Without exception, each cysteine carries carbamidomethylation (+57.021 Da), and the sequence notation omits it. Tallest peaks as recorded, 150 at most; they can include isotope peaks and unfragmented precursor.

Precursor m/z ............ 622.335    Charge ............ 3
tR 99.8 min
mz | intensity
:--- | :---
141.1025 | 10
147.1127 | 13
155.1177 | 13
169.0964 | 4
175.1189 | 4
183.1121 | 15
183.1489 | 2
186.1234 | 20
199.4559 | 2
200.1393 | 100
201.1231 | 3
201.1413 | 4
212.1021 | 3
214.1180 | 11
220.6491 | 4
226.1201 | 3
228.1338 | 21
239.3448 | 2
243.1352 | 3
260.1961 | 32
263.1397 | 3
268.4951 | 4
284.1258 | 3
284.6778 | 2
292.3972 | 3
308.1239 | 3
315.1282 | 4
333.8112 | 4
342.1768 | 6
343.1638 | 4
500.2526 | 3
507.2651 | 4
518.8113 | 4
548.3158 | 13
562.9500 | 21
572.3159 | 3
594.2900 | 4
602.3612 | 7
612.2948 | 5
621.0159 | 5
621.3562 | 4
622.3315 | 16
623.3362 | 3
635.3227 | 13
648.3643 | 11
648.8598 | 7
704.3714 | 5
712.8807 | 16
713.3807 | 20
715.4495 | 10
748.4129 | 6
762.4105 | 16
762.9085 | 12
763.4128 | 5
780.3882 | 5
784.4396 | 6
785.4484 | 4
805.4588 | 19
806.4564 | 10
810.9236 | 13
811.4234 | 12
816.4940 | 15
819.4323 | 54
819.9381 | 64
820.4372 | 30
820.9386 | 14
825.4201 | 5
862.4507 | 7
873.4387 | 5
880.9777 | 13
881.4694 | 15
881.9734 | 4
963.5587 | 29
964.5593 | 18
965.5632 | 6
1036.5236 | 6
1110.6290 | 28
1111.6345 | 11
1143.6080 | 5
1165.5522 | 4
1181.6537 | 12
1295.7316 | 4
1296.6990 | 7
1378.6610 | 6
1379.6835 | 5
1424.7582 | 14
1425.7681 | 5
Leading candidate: NINVENAFFTLARDIK
Match probability: 99%
Other possibilities: nothing close
Explained intensity: 67%
Taxon: Homo sapiens
Stretches of unproven order: N1-I2, A12-D14
Annotated peaks:
- y1, 147.1127
- internal NV-CO, 186.1234
- a2, 200.1393
- a2 isotope, 201.1413
- internal NV, 214.1180
- b2, 228.1338
- y2, 260.1961
- internal ENA, 315.1282
- b3, 342.1768
- internal NVE, 343.1638
- y5, 602.3612
- prec(3+), 622.3315
- y11(2+), 648.3643
- y12-NH3(2+), 704.3714
- y12(2+), 712.8807
- y12(2+) isotope, 713.3807
- y6, 715.4495
- y13(2+), 762.4105
- y13(2+) isotope, 762.9085
- y13(2+) 2nd isotope, 763.4128
- y14-NH3(2+), 810.9236
- y14-NH3(2+) isotope, 811.4234
- y7, 816.4940
- y14(2+), 819.4323
- y14(2+) isotope, 819.9381
- y14(2+) 2nd isotope, 820.4372
- y14(2+) 3rd isotope, 820.9386
- y8, 963.5587
- y8 isotope, 964.5593
- y8 2nd isotope, 965.5632
- y9, 1110.6290
- y9 isotope, 1111.6345
- y10, 1181.6537
- y12, 1424.7582
- y12 isotope, 1425.7681

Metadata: Sample from Homo sapiens. Sample details: strain: NB4; material: cells; medium: RPMI-1640; method: label-free nanoLC-MS/MS, Q Exactive, Top10 HCD. Ions fragmented via HCD.